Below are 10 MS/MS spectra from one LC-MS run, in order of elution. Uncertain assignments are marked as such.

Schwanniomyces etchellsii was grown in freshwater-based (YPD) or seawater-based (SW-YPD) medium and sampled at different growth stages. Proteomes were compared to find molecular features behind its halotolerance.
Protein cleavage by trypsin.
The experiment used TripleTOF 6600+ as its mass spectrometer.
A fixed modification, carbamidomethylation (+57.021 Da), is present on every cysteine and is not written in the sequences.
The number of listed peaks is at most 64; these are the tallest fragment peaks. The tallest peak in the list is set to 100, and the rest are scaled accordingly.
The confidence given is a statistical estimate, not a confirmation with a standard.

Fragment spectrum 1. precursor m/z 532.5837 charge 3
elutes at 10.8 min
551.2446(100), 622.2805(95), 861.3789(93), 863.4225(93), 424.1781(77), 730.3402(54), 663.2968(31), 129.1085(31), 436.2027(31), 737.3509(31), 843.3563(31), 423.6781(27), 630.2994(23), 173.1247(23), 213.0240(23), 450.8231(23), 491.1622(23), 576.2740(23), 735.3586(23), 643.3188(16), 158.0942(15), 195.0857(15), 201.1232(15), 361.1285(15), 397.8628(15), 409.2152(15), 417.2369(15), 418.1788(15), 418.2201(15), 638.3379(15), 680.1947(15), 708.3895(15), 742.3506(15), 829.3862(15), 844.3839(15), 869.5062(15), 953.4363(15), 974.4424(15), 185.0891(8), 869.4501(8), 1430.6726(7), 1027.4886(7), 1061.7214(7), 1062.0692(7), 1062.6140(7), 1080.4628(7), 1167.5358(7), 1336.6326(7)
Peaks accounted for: {"y_1-NH3": 158.0942, "y_5": 551.2446, "y_6": 622.2805, "b_7": 730.3402, "y_7": 735.3586, "b_8-H2O": 843.3563, "b_8": 861.3789, "y_9": 953.4363, "b_10-H2O": 1027.4886, "y_11": 1167.5358}
Rank 1: DQGKDVSMIADSSSR - 0.90
Cleavages seen: 6 of 14

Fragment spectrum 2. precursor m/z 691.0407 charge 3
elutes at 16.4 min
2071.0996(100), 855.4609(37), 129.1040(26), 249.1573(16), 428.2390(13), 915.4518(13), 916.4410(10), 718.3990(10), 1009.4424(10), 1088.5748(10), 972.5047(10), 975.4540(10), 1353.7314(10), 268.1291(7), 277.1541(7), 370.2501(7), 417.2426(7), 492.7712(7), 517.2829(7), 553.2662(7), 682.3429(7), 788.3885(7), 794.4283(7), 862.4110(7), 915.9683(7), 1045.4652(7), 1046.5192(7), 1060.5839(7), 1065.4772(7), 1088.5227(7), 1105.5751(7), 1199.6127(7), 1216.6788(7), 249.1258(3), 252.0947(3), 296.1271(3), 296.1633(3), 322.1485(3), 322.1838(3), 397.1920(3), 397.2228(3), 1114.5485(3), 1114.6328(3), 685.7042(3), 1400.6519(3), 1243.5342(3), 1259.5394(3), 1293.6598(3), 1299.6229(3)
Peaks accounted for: {"b_4": 370.2501, "y_8 2+": 428.2390, "y_5": 517.2829, "b_7": 718.3990, "y_14 2+": 794.4283, "y_8": 855.4609, "y_17 2+": 915.4518, "b_9": 975.4540, "b_10": 1088.5748, "b_11-NH3": 1199.6127, "b_11": 1216.6788, "y_12": 1353.7314}
Rank 1: KLGANYAPCIKPQLEAAAR - 0.90
Cleavages seen: 8 of 18

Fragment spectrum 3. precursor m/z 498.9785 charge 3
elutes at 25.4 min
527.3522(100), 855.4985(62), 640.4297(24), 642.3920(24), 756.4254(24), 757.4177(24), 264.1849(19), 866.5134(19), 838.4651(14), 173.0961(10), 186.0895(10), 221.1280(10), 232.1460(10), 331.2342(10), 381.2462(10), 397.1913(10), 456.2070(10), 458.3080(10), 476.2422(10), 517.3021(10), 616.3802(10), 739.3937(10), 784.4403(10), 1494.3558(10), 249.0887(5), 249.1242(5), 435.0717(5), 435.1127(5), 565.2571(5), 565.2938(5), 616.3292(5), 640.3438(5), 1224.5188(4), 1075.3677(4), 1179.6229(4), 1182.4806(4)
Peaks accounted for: {"internal AN": 186.0895, "y_5 2+": 264.1849, "y_3": 331.2342, "y_5": 527.3522, "y_6": 640.4297, "b_6": 642.3920, "b_7-NH3": 739.3937, "b_7": 756.4254, "b_8-NH3": 838.4651, "b_8": 855.4985}
Rank 1: KLSEIANVIPVIAK - 0.90
Cleavages seen: 5 of 13

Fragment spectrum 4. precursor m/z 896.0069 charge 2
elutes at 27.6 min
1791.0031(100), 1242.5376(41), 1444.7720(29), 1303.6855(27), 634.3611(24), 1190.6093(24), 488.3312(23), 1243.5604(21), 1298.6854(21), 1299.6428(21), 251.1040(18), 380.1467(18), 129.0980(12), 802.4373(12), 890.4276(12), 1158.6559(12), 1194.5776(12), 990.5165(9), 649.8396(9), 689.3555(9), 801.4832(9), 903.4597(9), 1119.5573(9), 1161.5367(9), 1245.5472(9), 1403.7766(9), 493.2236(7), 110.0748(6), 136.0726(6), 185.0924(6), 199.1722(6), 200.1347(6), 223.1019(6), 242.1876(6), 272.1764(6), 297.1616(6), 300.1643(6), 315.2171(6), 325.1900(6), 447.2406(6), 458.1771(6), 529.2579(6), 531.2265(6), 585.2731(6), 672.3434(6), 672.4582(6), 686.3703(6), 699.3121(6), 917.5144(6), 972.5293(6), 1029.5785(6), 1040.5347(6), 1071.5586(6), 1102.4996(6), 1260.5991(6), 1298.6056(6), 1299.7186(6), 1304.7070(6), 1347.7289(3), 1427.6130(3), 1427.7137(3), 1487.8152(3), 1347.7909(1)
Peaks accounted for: {"b_2": 242.1876, "b_4": 488.3312, "y_6": 634.3611, "b_7": 801.4832, "y_9-H2O": 972.5293, "y_9": 990.5165, "y_10": 1119.5573, "y_11": 1190.6093, "y_12": 1303.6855, "p": 1791.0031}
Rank 1: KIFVLAEENLPGLGYK - 0.90
Cleavages seen: 6 of 15

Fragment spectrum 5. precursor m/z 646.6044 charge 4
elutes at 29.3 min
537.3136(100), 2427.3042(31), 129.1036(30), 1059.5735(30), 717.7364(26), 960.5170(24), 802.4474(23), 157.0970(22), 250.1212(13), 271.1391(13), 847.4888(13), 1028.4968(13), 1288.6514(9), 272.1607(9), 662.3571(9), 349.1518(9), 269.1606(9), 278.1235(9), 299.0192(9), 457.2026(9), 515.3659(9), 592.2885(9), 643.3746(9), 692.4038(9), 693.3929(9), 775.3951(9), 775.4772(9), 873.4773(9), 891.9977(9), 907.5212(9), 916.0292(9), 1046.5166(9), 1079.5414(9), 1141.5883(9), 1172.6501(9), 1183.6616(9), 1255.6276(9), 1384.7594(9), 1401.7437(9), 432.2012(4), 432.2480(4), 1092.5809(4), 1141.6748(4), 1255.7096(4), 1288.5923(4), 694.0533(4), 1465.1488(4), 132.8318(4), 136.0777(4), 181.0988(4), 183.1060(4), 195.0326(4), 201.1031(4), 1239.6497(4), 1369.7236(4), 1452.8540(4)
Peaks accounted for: {"a_2": 129.1036, "Imm-Y": 136.0777, "b_2": 157.0970, "b_3": 271.1391, "internal NYA": 349.1518, "y_4": 515.3659, "b_11-H2O 2+": 592.2885, "y_12 2+": 643.3746, "y_7": 802.4474, "y_16 2+": 847.4888, "y_8": 873.4773, "y_17-NH3 2+": 907.5212, "y_17 2+": 916.0292, "y_9": 960.5170, "y_10": 1059.5735, "y_11": 1172.6501, "y_22": 2427.3042}
Rank 1: GVNYATFHPTLPLIVSAGDDRLVK - 0.90
Cleavages seen: 11 of 23

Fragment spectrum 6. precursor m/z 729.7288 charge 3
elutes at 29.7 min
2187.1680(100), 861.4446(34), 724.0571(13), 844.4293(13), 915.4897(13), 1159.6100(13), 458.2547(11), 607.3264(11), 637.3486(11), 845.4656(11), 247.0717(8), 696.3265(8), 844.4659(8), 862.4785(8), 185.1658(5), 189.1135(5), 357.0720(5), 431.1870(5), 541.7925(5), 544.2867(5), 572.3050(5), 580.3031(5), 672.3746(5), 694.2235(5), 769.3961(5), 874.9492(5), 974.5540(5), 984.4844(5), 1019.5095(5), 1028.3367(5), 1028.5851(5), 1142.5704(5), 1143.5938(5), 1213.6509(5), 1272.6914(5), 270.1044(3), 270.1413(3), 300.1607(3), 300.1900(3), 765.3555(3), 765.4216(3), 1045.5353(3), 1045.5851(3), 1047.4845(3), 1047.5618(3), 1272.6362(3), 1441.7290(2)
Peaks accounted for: {"internal SVL": 300.1900, "b_9 2+": 458.2547, "y_11 2+": 580.3031, "b_12 2+": 607.3264, "y_13 2+": 672.3746, "p-NH3 3+": 724.0571, "b_15-NH3 2+": 769.3961, "y_8-NH3": 844.4293, "b_8": 844.4659, "y_8": 861.4446, "y_17-H2O 2+": 862.4785, "b_9": 915.4897, "b_10": 1028.5851, "y_11-NH3": 1142.5704, "y_11": 1159.6100, "b_12": 1213.6509, "y_12": 1272.6914, "y_14-NH3": 1441.7290, "p": 2187.1680}
Rank 1: TRTSVLADALNAINNAEKTGK - 0.90
Cleavages seen: 5 of 20

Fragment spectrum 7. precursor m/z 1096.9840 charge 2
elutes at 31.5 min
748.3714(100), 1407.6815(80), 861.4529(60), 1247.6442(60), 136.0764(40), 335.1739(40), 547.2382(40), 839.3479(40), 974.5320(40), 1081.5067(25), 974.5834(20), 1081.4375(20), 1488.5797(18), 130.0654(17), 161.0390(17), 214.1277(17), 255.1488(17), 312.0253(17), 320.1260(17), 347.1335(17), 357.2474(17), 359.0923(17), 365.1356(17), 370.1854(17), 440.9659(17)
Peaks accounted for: {"Imm-Y": 136.0764, "y_3": 335.1739, "b_3-H2O": 347.1335, "internal CSWL": 547.2382, "y_7": 748.3714, "y_8": 861.4529, "y_9": 974.5320, "y_11": 1247.6442, "y_12": 1407.6815}
Rank 1: NSYEYECSWLLGENIGMK - 0.90
Cleavages seen: 6 of 17

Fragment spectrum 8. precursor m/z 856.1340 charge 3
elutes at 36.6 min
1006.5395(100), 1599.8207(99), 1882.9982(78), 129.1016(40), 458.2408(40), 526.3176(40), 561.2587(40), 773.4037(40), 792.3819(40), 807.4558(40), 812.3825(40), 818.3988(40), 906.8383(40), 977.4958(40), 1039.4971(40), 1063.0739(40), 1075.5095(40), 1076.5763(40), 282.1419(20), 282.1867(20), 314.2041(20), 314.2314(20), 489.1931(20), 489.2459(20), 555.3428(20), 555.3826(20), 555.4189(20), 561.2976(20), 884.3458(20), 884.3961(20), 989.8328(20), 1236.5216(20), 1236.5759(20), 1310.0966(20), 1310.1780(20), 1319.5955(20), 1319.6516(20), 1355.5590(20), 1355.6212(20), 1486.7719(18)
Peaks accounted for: {"b_3": 314.2041, "b_5": 555.3428, "y_19 2+": 1006.5395, "y_20 2+": 1063.0739, "y_15": 1599.8207, "y_18": 1882.9982}
Rank 1: LLSQLEGIIPALESSHAIYGAVER - 0.60; else none of these - 0.40

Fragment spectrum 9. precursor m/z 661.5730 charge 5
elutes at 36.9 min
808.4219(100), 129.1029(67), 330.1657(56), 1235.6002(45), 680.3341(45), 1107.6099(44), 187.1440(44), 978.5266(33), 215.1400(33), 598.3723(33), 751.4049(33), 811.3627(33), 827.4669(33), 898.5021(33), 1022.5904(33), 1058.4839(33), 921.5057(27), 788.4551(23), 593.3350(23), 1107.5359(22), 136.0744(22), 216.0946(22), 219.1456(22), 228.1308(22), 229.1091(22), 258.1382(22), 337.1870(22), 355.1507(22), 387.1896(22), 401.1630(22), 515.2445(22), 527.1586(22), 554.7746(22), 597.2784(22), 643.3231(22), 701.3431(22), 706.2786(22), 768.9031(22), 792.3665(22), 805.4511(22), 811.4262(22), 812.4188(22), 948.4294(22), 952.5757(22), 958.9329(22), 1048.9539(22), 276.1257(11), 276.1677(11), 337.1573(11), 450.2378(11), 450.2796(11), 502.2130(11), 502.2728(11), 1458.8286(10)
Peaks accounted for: {"y_1-H2O": 129.1029, "Imm-Y": 136.0744, "internal IADS": 387.1896, "y_5": 593.3350, "y_7": 751.4049, "y_8": 808.4219, "b_9": 827.4669, "b_10": 898.5021, "y_9": 921.5057, "y_10": 978.5266}
Rank 1: AKIADSGLAALSYSQLLRPGVTLGLGASFDALK - 0.60; else none of these - 0.40

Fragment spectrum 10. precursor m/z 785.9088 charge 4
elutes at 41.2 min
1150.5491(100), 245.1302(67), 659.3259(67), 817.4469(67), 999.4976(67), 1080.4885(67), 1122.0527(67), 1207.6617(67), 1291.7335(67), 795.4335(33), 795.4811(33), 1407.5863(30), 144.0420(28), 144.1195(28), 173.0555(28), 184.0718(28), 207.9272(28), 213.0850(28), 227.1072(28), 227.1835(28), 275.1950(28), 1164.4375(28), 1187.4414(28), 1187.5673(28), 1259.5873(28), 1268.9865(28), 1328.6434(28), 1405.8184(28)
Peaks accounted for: {"y_5": 659.3259, "b_7": 795.4335, "b_15 2+": 817.4469, "b_12": 1291.7335}
Rank 1: IALERPDINVVAINDPFIAADYAAYMFK - 0.60; else none of these - 0.40